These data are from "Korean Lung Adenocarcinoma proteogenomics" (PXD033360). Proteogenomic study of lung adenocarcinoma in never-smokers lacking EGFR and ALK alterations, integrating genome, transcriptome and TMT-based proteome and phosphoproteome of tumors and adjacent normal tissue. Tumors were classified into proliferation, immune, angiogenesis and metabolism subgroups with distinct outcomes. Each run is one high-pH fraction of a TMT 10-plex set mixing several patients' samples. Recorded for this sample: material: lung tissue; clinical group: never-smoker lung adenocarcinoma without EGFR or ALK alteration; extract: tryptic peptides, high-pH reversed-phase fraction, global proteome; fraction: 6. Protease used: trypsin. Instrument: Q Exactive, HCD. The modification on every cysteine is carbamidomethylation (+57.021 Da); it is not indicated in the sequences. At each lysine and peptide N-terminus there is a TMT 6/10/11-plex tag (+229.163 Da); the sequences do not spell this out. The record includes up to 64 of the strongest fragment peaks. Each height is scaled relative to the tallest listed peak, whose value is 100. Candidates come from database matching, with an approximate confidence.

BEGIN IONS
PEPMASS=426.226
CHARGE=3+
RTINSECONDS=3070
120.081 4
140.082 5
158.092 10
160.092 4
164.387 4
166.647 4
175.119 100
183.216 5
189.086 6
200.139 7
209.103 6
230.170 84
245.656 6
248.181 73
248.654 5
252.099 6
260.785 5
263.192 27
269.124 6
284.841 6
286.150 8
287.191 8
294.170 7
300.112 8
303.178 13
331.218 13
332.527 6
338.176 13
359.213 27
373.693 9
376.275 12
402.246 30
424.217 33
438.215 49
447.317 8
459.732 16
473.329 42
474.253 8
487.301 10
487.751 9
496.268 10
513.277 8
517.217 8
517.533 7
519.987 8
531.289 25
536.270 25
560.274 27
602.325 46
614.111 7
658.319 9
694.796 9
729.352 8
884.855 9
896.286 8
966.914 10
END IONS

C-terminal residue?
Arginine [R].

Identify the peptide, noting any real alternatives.
ECRAEVQR 0.99

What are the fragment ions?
{"y1-NH3": 158.092, "y1": 175.119, "tag ion": 230.170, "y2-NH3": 286.150, "y2": 303.178, "a1": 331.218, "b3++": 338.176, "b1": 359.213, "b4++": 373.693, "y3": 402.246, "b5++": 438.215, "y7++": 459.732, "b6++": 487.751, "y4-H2O": 513.277, "CRAE internal": 517.217, "y4": 531.289, "y5": 602.325, "b3-NH3": 658.319, "b4-NH3": 729.352}